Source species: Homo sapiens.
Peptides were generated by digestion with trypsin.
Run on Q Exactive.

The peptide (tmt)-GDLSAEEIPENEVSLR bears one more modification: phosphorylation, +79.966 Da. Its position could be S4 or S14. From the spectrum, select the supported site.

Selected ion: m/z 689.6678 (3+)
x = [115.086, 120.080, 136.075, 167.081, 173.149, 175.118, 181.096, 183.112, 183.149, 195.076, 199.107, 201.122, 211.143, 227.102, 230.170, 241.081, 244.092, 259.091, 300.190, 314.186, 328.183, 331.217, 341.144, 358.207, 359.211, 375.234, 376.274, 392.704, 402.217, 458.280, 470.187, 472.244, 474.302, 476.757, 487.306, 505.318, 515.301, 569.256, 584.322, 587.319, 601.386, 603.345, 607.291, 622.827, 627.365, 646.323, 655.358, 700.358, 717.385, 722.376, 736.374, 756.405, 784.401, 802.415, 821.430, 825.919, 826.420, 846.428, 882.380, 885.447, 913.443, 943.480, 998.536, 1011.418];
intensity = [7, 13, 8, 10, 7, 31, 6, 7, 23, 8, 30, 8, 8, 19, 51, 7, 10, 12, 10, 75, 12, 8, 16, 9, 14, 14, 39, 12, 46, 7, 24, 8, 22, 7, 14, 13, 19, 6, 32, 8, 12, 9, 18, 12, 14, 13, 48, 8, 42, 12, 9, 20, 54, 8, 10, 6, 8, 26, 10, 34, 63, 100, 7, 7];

It is on S4, making the peptide (tmt)-GDLS(ph)AEEIPENEVSLR. Supporting ion data: y6 at 717.385, y7 at 846.428 and y8 at 943.480. Fit: S4, not S14.

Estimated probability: 99%
Peak labels: 175.12 [y1] | 183.11 [int. SL-H2O] | 183.15 [int. IP-CO] | 199.11 [int. PE-CO] | 201.12 [int. SL] | 211.14 [int. IP] | 227.10 [int. PE] | 230.17 [intact tag] | 241.08 [int. EE-H2O] | 244.09 [int. EN] | 259.09 [int. EE] | 300.19 [int. VSL] | 341.14 [int. PEN] | 358.21 [y3-NH3] | 375.23 [y3] | 402.22 [b2] | 470.19 [int. PENE] | 472.24 [y8^2+] | 474.30 [y4] | 487.31 [a3] | 515.30 [b3] | 569.26 [int. PENEV] | 584.32 [b4-H3PO4] | 603.35 [y5] | 655.36 [b5-H3PO4] | 700.36 [y6-NH3] | 717.39 [y6] | 784.40 [b6-H3PO4] | 846.43 [y7] | 882.38 [b6] | 913.44 [b7-H3PO4] | 943.48 [y8] | 1011.42 [b7]